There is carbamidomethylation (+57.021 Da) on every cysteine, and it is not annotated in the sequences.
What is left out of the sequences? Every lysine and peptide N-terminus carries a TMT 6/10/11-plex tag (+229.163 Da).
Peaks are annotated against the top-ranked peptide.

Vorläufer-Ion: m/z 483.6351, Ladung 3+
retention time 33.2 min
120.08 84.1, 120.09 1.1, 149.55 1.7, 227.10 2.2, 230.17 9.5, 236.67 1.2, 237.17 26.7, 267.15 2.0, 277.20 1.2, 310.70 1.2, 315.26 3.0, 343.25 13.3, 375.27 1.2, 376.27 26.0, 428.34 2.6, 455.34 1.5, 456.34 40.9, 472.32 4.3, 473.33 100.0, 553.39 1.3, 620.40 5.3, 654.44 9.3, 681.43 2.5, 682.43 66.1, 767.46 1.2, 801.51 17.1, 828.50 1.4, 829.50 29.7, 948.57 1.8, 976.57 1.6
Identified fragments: 376.27 -> y1; 473.33 -> y2; 237.17 -> y2 2+; 620.40 -> y3; 310.70 -> y3 2+; 767.46 -> y4; 343.25 -> b1; 456.34 -> b2; 553.39 -> b3; 682.43 -> b4; 829.50 -> b5; 976.57 -> b6; 315.26 -> a1; 428.34 -> a2; 654.44 -> a4; 801.51 -> a5; 948.57 -> a6; 227.10 -> int PE; 120.08 -> immonium F; 230.17 -> whole tag
Candidate sequences:
1. LLPEFFPK 99%
Elemental formula: C67[13C]8H115N11[15N]2O15 | Matched intensity: 96% | Bond coverage: 7 of 7 | Protein match: Putative oxysterol binding protein (CTHT_0051110, G0SDA8) | Taxon: Chaetomium thermophilum | Residues the ladder does not order: none

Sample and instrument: In terms of species, the sample is from Thermochaetoides thermophila. The digestion used trypsin. The measurements used Q Exactive Plus as the mass spectrometer and HCD for fragmentation.